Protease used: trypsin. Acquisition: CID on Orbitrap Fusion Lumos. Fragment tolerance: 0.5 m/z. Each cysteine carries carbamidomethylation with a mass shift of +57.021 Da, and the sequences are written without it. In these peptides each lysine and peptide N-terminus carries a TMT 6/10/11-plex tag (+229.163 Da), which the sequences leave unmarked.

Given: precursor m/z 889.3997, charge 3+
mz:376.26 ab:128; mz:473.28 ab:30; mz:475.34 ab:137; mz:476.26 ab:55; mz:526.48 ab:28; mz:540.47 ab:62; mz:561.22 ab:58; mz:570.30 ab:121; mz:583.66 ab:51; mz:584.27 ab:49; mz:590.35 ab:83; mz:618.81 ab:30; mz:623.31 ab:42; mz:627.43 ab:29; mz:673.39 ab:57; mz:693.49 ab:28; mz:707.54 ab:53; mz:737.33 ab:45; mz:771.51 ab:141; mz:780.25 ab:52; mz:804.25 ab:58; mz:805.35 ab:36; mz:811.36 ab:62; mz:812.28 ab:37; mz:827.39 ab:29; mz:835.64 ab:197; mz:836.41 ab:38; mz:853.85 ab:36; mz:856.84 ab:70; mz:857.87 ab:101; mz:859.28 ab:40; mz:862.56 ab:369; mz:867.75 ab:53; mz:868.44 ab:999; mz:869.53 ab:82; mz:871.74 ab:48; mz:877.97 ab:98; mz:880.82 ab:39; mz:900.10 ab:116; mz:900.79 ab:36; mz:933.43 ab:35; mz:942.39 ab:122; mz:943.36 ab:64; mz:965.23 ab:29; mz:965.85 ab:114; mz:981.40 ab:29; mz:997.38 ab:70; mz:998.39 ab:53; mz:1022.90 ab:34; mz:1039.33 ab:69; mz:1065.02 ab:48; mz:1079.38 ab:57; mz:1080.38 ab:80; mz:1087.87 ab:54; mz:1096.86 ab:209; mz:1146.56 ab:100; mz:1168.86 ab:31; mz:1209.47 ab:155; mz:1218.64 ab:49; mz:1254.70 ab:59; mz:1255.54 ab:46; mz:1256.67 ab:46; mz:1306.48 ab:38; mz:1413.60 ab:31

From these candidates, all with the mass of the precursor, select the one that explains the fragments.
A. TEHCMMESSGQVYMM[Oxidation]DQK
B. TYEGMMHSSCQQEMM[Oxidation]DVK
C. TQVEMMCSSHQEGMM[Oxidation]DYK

B, i.e. TYEGMMHSSCQQEMM[Oxidation]DVK.

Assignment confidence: 0.95
Matched peaks: 376.26 [y1], 475.34 [y2], 590.35 [y3], 623.31 [b3], 737.33 [y4], 771.51 [b11(2+)], 811.36 [b5], 812.28 [b5 iso1], 835.64 [b12(2+)], 862.56 [y12(2+)], 868.44 [y5], 869.53 [y5 iso1], 900.10 [b13(2+)], 942.39 [b6], 943.36 [b6 iso1], 965.85 [b14(2+)], 997.38 [y6], 998.39 [y6 iso1], 1079.38 [b7], 1096.86 [b16(2+)]